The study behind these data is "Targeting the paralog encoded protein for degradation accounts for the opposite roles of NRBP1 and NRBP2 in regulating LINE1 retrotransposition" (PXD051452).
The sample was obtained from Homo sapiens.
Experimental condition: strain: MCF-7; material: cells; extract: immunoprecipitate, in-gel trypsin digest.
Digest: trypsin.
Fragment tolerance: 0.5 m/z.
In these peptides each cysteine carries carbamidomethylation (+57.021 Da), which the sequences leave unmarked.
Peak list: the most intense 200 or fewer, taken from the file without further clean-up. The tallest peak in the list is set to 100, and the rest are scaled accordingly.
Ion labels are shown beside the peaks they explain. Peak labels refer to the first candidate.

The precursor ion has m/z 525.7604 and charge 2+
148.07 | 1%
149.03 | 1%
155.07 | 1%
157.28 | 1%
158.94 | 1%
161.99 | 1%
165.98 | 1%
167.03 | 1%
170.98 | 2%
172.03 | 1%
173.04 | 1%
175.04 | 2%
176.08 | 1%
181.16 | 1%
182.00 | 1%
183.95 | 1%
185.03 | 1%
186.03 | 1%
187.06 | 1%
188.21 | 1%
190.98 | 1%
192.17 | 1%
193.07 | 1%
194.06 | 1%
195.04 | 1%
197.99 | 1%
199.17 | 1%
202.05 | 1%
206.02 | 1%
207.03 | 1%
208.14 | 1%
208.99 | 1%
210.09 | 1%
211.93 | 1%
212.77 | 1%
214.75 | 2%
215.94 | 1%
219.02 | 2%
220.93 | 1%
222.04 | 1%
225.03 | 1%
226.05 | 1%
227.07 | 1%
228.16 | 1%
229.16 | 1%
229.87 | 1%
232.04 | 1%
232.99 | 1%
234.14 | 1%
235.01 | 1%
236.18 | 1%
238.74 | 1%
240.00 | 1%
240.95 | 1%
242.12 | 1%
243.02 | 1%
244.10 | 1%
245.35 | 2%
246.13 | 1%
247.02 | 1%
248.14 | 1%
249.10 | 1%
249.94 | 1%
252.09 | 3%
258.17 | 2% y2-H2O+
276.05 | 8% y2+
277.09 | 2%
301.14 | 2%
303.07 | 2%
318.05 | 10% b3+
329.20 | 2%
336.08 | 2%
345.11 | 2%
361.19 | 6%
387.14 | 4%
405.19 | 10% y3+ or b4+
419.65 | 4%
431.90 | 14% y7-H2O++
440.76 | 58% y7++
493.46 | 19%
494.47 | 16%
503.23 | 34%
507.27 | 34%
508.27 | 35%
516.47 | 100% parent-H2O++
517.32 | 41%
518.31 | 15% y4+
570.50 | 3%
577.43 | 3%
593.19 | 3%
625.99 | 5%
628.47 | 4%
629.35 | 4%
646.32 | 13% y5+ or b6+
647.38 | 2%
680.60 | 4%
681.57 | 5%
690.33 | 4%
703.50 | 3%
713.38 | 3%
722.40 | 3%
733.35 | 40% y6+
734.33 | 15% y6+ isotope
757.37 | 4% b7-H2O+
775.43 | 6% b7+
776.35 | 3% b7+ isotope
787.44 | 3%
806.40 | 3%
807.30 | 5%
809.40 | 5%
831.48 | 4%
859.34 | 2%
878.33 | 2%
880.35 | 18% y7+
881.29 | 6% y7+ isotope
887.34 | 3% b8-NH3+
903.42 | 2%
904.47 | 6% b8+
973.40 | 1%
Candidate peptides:
1) GLM(+15.99)SQLEEK	99%
Modified residues: oxidation on M3; Explained intensity: 51%; Bonds covered: 5 of 8; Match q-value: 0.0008; Taxon: Homo sapiens; Order taken from the database: G1-L2, S4-Q5, L6-E7